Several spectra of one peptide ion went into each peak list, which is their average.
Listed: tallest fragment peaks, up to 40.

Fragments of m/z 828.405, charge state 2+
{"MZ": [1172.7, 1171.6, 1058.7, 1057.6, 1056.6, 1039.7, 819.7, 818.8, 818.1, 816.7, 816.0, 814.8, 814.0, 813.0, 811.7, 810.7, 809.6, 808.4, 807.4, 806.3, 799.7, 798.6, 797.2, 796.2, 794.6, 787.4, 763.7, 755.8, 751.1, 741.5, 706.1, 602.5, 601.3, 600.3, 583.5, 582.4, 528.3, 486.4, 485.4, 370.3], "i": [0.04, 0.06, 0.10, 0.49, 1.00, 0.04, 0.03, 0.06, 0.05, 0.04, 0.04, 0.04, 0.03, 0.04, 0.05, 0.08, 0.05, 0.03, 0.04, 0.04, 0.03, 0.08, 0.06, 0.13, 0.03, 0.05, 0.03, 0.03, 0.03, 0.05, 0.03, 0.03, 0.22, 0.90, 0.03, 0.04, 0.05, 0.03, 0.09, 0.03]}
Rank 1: GGVRDDPAFGGPFHAR [90%]
Modified residues: none
Matched intensity: 68%
Backbone bonds with an ion: 4 of 15
Protein: Mitochondrial outer membrane protein SLC25A46 (Slc25a46, Q5EB62)
Protein's organism: Rattus norvegicus
Residues whose order the peaks leave open: G1-R4, P7-F9, G10-R16
Identified fragments:
- 370.3: b4
- 485.4: b5
- 486.4: b5 iso1
- 582.4: b6-18
- 600.3: b6
- 601.3: b6 iso1
- 741.5: y7
- 1056.6: y10
- 1057.6: y10 iso1
- 1171.6: y11
- 1172.7: y11 iso1

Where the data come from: The biological source of the sample is Rattus norvegicus. Spectra were acquired by CID fragmentation. MS2 resolution: low (0.5 m/z tolerance).